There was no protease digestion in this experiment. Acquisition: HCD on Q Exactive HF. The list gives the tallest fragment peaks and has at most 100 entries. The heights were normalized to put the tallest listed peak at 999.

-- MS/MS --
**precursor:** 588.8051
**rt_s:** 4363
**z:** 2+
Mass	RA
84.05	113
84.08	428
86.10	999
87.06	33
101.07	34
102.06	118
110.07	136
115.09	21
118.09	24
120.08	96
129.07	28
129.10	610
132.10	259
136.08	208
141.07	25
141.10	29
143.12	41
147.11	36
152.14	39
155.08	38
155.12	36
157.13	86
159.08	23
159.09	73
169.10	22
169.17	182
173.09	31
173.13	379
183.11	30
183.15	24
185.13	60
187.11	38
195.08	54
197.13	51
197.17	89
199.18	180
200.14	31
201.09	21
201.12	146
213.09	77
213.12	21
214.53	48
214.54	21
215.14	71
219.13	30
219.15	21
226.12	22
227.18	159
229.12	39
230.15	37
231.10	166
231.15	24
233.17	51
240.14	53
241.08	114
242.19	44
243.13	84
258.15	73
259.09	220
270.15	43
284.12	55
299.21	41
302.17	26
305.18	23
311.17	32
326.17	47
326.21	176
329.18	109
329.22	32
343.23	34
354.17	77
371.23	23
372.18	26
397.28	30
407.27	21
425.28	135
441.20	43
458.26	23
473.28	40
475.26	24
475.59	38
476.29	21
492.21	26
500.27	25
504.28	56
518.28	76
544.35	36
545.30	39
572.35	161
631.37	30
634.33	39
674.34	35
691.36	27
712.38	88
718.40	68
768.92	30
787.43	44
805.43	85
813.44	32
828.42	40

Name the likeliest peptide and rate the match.
1. EELSSLKEEL (confidence 0.99)

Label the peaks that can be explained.
imm(E-H2O): 84.05
imm(K-NH3): 84.08
imm(L/I): 86.10
a1: 102.06
y1: 132.10
a2: 231.10
b2-H2O: 241.08
y2-H2O: 243.13
b2: 259.09
SLK internal: 329.22
b3-H2O: 354.17
LKE internal: 371.23
b3: 372.18
b4-H2O: 441.20
SLKE internal: 458.26
y4-H2O: 500.27
y4: 518.28
y5: 631.37
y6: 718.40
b7: 787.43
y7: 805.43

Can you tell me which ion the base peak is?
m/z 86.10: imm(L/I), the immonium ion of leucine or isoleucine.

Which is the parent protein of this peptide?
Centlein (CNTLN, Q9NXG0), residues 107 to 116.

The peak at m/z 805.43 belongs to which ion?
m/z 805.43: y7, the last 7 residues (SSLKEEL), charge 1+.

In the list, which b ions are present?
b2, b3 and b7.